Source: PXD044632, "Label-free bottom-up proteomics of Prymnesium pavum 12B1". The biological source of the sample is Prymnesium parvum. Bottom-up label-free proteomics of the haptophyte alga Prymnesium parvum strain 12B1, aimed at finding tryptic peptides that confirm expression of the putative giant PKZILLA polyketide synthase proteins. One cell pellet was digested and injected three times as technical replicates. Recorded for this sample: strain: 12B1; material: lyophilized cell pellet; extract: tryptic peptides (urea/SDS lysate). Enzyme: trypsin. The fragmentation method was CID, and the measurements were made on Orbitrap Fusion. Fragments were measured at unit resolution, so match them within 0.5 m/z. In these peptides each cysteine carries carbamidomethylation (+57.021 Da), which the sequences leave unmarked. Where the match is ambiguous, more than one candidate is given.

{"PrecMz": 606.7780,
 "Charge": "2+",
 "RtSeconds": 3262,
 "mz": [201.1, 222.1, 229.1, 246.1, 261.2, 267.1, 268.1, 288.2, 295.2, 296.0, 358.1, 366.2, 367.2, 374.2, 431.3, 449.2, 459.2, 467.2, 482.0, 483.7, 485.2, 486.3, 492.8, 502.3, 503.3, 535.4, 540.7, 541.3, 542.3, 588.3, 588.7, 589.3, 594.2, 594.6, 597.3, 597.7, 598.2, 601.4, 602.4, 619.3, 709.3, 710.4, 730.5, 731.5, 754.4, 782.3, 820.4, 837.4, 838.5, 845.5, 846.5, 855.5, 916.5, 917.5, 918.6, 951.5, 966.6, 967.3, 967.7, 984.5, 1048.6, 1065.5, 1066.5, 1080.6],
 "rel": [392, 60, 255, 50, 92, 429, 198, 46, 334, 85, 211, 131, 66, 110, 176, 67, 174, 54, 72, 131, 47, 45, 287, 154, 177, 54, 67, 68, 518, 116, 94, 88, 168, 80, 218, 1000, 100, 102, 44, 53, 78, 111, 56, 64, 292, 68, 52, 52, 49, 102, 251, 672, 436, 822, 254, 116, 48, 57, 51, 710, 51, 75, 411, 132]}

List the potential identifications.
DIETCYNAVK (prob. 99%)

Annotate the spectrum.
{"a2": 201.1, "b2": 229.1, "y2": 246.1, "b3": 358.1, "y4": 431.3, "b4": 459.2, "y8(2+)": 492.8, "y5": 594.2, "parent-18(2+)": 597.7, "b5": 619.3, "y6": 754.4, "b6": 782.3, "y7-18": 837.4, "y7": 855.5, "y8-18": 966.6, "b8": 967.3, "y8": 984.5, "b9-18": 1048.6, "b9": 1066.5, "y9-17": 1080.6}

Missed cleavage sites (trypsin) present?
No, none.

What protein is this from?
2-isopropylmalate synthase (AB1Y20_001976, A0AB34J9P6), residues 611 to 620.